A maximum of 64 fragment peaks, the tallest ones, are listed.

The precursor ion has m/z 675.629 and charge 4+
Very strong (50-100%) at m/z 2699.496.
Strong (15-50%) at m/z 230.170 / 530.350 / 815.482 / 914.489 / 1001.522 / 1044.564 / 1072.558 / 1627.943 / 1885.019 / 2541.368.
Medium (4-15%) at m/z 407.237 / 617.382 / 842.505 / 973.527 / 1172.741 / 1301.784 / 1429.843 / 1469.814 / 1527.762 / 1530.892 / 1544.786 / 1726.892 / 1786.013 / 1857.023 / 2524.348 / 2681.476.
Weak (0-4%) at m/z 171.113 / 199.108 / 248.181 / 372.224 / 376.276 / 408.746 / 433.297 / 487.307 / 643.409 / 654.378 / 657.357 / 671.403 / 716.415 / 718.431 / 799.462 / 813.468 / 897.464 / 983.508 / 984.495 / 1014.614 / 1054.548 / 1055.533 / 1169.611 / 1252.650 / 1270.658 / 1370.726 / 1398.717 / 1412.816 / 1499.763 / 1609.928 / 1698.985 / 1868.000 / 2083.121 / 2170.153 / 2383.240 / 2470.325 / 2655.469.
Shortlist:
- [+229.1629]-RVGEQDSAPTQEK[+229.1629]PTSPGK[+229.1629] [confident]
Monoisotopic mass: 2698.4858 Da; Explained intensity: 83%; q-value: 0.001; Source protein: Sorbin and SH3 domain-containing protein 1 (SORBS1, Q9BX66); Protein positions: 335-353; Residues the ladder does not order: R1-E4
Identified fragments:
internal PT-CO: 171.11
internal PT: 199.11
intact tag: 230.17
y1: 376.28
y2: 433.30
internal EK[+229.1629]: 487.31
y3: 530.35
y4: 617.38
a4: 643.41
b4-NH3: 654.38
b4: 671.40
internal TQEK[+229.1629]: 716.42
y5: 718.43
b5: 799.46
internal PTQEK[+229.1629]: 813.47
y6: 815.48
b6-NH3: 897.46
b6: 914.49
a7: 973.53
b7-H2O: 983.51
b7-NH3: 984.50
b7: 1001.52
a8: 1044.56
b8-H2O: 1054.55
b8-NH3: 1055.53
b8: 1072.56
b9: 1169.61
y7: 1172.74
b10-H2O: 1252.65
b10: 1270.66
y8: 1301.78
a11: 1370.73
b11: 1398.72
y9-NH3: 1412.82
y9: 1429.84
a12: 1499.76
b12: 1527.76
y10: 1530.89
y11-H2O: 1609.93
y11: 1627.94
y12: 1698.99
y13: 1786.01
a13: 1857.02
b13-NH3: 1868.00
b13: 1885.02
b15: 2083.12
b16: 2170.15
precursor: 2699.50

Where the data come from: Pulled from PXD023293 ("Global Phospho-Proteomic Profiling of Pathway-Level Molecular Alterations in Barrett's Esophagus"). Sample from Homo sapiens. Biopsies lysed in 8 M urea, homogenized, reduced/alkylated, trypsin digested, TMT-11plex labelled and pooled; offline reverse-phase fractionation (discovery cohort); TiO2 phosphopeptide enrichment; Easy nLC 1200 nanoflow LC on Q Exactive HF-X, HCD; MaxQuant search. Recorded for this sample: material: esophageal biopsy; multiplexed: Barrett's esophagus, paired adjacent normal and non-Barrett's control biopsies. The peptides result from digestion with trypsin. Measurements were performed with Q Exactive HF-X as the instrument. These are deconvoluted peaks, so an ion of higher charge, the precursor included, can appear at its 1+ m/z.